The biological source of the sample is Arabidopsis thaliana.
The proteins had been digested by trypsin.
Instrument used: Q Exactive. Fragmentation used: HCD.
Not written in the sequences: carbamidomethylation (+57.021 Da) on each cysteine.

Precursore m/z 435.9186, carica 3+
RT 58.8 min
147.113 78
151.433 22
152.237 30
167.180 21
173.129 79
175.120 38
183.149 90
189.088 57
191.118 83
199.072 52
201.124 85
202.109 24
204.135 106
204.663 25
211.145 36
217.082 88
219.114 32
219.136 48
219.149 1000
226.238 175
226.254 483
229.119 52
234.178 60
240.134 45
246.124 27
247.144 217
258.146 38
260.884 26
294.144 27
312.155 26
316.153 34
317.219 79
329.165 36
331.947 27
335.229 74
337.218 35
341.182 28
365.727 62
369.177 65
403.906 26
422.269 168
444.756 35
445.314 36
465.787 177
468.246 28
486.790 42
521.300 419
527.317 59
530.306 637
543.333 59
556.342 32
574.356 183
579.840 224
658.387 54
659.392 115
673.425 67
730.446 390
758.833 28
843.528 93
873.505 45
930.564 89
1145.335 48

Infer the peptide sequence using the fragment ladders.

Given a precursor m/z of 435.9186 and a charge of 3+, the neutral mass equals 1304.734 Da.

y series, read from the C-terminus, beginning at water plus a proton (19.018):
y1 147.113: +128.095 = K
y2 204.135: +57.022 = G
y3 317.219: +113.084 = L/I
y4 445.314: +128.095 = K
y5 574.356: +129.042 = E
y6 673.425: +99.069 = V
y7 730.446: +57.021 = G
y8 843.528: +113.082 = L/I
y9 930.564: +87.036 = S
From: last y ion; to: whole peptide (MH+); difference: 375.18 = a stretch of undetermined residues

Putting the steps together: [gap 375.18]SLGVEKLGK. This is not a full sequence. L is written for L/I.

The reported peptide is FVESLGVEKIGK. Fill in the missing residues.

FVE weighs 375.179, for the gap of 375.18.
Calculated mass 1304.734 Da; observed 1304.734 Da.

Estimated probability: 99%
Explained peaks: y1 147.113, internal SL-CO 173.129, internal ES-CO 189.088, internal ES-H2O 199.072, internal SL 201.124, y2 204.135, internal ES 217.082, a2 219.149, internal VE 229.119, internal EK-H2O 240.134, b2 247.144, internal EK 258.146, internal VES 316.153, y3 317.219, y6^2+ 337.218, y7^2+ 365.727, y8^2+ 422.269, y4 445.314, y9^2+ 465.787, y10-H2O^2+ 521.300, y10^2+ 530.306, y5-H2O 556.342, y5 574.356, y11^2+ 579.840, y6 673.425, y7 730.446, y8 843.528, y9 930.564